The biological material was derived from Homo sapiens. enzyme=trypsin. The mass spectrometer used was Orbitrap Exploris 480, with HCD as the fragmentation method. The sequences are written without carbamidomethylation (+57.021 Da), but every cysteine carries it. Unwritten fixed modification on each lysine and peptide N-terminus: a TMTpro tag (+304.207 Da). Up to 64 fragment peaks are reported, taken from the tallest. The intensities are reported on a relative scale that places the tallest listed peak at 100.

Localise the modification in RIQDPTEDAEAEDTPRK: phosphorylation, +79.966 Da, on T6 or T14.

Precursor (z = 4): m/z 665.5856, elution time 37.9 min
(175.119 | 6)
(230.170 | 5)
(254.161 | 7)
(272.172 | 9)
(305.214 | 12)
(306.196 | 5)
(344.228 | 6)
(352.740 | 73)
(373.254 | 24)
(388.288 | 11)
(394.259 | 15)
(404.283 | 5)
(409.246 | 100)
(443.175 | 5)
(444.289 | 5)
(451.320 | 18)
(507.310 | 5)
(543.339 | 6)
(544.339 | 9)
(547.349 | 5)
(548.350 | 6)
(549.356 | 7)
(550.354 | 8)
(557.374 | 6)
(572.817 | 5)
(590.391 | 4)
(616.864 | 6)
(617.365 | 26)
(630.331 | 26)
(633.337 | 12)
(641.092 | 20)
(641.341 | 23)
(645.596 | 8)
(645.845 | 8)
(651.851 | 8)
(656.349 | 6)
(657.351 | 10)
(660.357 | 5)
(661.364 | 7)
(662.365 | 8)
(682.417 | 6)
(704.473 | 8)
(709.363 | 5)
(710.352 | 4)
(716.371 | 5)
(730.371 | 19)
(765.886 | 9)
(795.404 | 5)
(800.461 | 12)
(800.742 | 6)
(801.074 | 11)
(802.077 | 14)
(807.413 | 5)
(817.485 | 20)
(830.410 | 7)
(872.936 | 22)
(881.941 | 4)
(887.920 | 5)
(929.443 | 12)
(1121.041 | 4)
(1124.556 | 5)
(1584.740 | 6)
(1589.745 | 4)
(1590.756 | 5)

The ion evidence from b8++ at 630.331, b10++ at 730.371 and b11++ at 765.886 matches a modified T14 and not a modification on T6. Site assignment: T14 (RIQDPTEDAEAEDT(ph)PRK).

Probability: 99%
Annotated peaks: 451.320 y1, 704.473 y3, 352.740 y3++, 817.485 b4, 409.246 b4++, 572.817 b7++, 630.331 b8++, 730.371 b10++, 765.886 b11++, 830.410 b12++, 887.920 b13++, 590.391 y2-NH3, 344.228 y3-NH3++, 394.259 y4-H3PO4++, 651.851 y9-H3PO4++, 709.363 y10-H3PO4++, 872.936 y13-H3PO4++, 557.374 b2-NH3, 800.461 b4-NH3, 929.443 b14-H3PO4++, 641.092 precursor-H3PO4++++, 254.161 int. PR, 443.175 int. DPTE, 305.214 intact tag, 641.341 precursor-H3PO4++++ M+1